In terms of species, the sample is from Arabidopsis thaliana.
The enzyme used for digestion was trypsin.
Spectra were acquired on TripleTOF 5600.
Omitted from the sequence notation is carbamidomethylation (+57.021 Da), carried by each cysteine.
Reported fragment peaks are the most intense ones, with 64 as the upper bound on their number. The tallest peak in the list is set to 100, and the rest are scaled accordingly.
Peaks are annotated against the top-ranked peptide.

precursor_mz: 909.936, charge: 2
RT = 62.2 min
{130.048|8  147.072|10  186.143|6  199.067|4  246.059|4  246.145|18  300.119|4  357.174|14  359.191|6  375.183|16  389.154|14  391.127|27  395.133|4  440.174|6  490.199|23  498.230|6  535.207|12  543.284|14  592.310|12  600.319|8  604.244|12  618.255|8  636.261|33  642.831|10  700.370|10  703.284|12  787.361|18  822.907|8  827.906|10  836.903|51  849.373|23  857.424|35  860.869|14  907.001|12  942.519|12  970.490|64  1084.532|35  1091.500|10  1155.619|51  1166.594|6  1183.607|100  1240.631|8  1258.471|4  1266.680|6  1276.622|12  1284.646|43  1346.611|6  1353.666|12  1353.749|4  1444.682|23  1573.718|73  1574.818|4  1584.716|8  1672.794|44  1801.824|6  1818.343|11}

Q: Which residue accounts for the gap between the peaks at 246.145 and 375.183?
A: Observed 129.038, residue mass 129.043, matched to glutamate (E).

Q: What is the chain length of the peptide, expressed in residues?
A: The peptide has 16 residues.

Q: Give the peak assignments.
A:
- 246.145: y2 +VQ
- 375.183: y3 +E
- 636.261: y5 +TC
- 849.373: y7 +NV
- 1091.500: y9 +EI
- 543.284: b5
- 600.319: b6 +G
- 857.424: b8 +QE
- 970.490: b9 +I
- 1084.532: b10 +N
- 1183.607: b11 +V
- 592.310: b11(2+)
- 1284.646: b12 +T
- 642.831: b12(2+)
- 1444.682: b13 +C
- 1573.718: b14 +E
- 787.361: b14(2+)
- 1672.794: b15 +V
- 836.903: b15(2+)
- 130.048: y1-NH3
- 357.174: y3-H2O
- 618.255: y5-H2O
- 1166.594: b11-NH3
- 827.906: b15-H2O(2+)
- 391.127: int TCE

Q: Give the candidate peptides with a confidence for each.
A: GRDTLGQEINVTCEVQ (0.99)

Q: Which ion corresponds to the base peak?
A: Ion b11 is the peak at m/z 1183.607: the first 11 residues (GRDTLGQEINV), charge 1+.

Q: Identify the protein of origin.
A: ATP synthase subunit beta, chloroplastic (atpB, P19366), residues 51 to 66.

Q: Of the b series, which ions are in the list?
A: b5, b6, b8, b9, b10, b11, b12, b13, b14 and b15.